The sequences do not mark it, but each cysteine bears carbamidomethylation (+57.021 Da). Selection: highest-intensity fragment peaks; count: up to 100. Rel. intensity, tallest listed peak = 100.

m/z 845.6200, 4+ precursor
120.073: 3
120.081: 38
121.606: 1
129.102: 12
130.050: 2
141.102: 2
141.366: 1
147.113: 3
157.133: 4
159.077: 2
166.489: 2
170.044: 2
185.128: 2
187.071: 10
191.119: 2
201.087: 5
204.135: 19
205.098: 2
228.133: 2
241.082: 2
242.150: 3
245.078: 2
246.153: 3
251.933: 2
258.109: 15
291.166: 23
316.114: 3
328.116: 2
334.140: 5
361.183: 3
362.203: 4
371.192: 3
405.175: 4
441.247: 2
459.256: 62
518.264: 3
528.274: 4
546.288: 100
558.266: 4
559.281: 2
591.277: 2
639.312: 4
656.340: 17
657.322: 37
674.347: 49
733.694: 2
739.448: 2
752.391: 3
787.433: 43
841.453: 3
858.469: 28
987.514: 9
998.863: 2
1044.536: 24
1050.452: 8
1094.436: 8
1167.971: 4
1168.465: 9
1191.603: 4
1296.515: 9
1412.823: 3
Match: KQWDHSEDEKETDEDDEAFGEALQSPASGK as its M+1 isotope
Posterior probability: 90%
Modifications: none; Formula: C141H208N38O59; Monoisotopic mass: 3377.4444 Da; From protein: Outer dynein arm-docking complex subunit 4 (ODAD4, Q96NG3); Location: 537-566; Taxon: Homo sapiens; Observed mass: 3378.451 Da (M+1 peak); Order not shown by the fragments: K1-D4, H5-A18
Interpreted peaks: 120.081 b2-H2O^2; 129.102 y1-H2O; 147.113 y1; 157.133 int AL-CO; 159.077 int AS; 185.128 int AL; 187.071 int GE; 201.087 int EA; 204.135 y2; 205.098 int FG; 242.150 int LQ; 245.078 int ED; 258.109 int GEA; 291.166 y3; 316.114 int DEA; 334.140 int FGE; 362.203 y4; 371.192 int GEAL; 405.175 int EAFG; 441.247 y5-H2O; 459.256 y5; 528.274 y6-H2O; 546.288 y6; 558.266 b4; 656.340 y7-H2O; 657.322 y7-NH3; 674.347 y7; 787.433 y8; 858.469 y9; 987.514 y10; 1044.536 y11; 1094.436 b18^2; 1167.971 b19^2; 1168.465 b19^2+i; 1191.603 y12; 1296.515 b22^2

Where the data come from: Source organism: Homo sapiens. Acquired with HCD fragmentation.